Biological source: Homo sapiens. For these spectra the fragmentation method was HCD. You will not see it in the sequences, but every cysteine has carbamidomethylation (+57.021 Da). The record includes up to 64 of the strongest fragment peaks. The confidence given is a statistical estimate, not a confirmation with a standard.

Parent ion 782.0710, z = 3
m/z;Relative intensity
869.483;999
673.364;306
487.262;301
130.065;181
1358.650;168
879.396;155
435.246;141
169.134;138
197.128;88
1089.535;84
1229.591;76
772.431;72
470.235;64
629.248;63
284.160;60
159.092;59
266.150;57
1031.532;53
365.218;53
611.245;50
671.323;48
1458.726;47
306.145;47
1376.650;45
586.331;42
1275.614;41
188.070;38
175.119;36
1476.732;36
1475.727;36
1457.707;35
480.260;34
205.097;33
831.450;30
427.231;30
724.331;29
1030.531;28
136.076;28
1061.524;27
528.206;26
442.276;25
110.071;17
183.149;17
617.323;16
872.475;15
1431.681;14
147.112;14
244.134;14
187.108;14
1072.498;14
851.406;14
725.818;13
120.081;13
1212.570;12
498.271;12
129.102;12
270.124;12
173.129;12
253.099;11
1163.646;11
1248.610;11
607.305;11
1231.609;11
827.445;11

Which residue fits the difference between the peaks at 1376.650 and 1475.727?
Gap 99.077: valine (V), residue mass 99.068.

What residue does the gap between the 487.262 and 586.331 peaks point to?
The observed gap, 99.069, agrees with the residue mass of valine (V), 99.068.

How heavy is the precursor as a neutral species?
2343.191 Da, calculated as (m/z − 1.00728) × 3.

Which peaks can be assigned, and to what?
869.483: y9
673.364: y7
487.262: y5
1358.650: b12-H2O
879.396: b8
435.246: y9++
169.134: int(VP-CO)
197.128: int(VP)
1089.535: b10
772.431: y8
470.235: y5-NH3
629.248: b6
284.160: int(PVS)
159.092: Imm-W
266.150: int(PVS-H2O)
611.245: b6-H2O
1376.650: b12
586.331: y6
1275.614: b11
175.119: y1
1476.732: b13 13C
1475.727: b13
1457.707: b13-H2O
724.331: b7-H2O
528.206: b5
110.071: Imm-H
244.134: y5++
187.108: int(VS)
1072.498: b10-NH3
851.406: a8
498.271: int(PLWT)

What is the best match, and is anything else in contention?
[-17.0265]-QTSNNTLHPLWTVPVSVPGGTR (0.99)

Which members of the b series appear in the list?
b5, b6, b8, b10, b11, b12 and b13.

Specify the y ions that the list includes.
y1, y5, y6, y7, y8 and y9.

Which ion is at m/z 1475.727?
The peak at m/z 1475.727 is the ion b13, which here means the first 13 residues (QTSNNTLHPLWTV), charge 1+.

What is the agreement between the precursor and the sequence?
The deviation from the calculated m/z of 782.0730 is -2.5 ppm.